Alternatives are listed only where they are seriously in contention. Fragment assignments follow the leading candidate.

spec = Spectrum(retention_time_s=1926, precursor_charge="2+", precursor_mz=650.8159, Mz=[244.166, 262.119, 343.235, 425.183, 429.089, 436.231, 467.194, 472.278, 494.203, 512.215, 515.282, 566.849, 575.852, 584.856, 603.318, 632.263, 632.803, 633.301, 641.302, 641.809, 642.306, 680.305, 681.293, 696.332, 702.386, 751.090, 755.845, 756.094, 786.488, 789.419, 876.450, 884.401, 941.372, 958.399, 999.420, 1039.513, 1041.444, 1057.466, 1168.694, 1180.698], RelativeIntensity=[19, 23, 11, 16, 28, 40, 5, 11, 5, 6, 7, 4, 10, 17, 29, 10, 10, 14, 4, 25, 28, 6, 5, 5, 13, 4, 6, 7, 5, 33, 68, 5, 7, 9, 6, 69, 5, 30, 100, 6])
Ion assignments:
244.166 → y2+
343.235 → y3+
472.278 → y4+
603.318 → y5+
702.386 → y6+
789.419 → y7+
876.450 → y8+
1039.513 → y9+
262.119 → b2+
425.183 → b3+
512.215 → b4+
958.399 → b8+
1057.466 → b9+
494.203 → b4-H2O+
680.305 → b6-H2O+
681.293 → b6-NH3+
941.372 → b8-NH3+
641.809 → p-H2O++
642.306 → p-NH3++
Likeliest peptide: FNYSSVMEVPK
Est. probability: 0.99
Modifications: none
Calculated monoisotopic mass: 1299.6169 Da
Error: +0.2 ppm
Explained intensity: 58%
Neutral mass: 1299.617 Da

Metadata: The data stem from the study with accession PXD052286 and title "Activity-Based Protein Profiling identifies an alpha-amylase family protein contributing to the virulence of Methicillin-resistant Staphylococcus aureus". The sample under study is from Staphylococcus aureus. Activity-based protein profiling was used to find active retaining glycosidases in methicillin-resistant Staphylococcus aureus as possible drug targets. Live USA300 JE2 cells were labelled with a cocktail of three biotinylated glycosidase probes or with DMSO vehicle, in three biological replicates, and the probe-bound proteins were enriched on streptavidin and identified by LC-MS/MS. Candidate enzymes were then tested by CRISPRi silencing for growth, biofilm formation and virulence. Sample conditions: strain: USA300 JE2; material: cells; medium: tryptic soy agar with 100 mM MgCl2; time: 24 h growth; extract: streptavidin enrichment of probe-labelled proteins. Proteins were digested with trypsin. Mass spectrometer LTQ Orbitrap, fragmentation CID.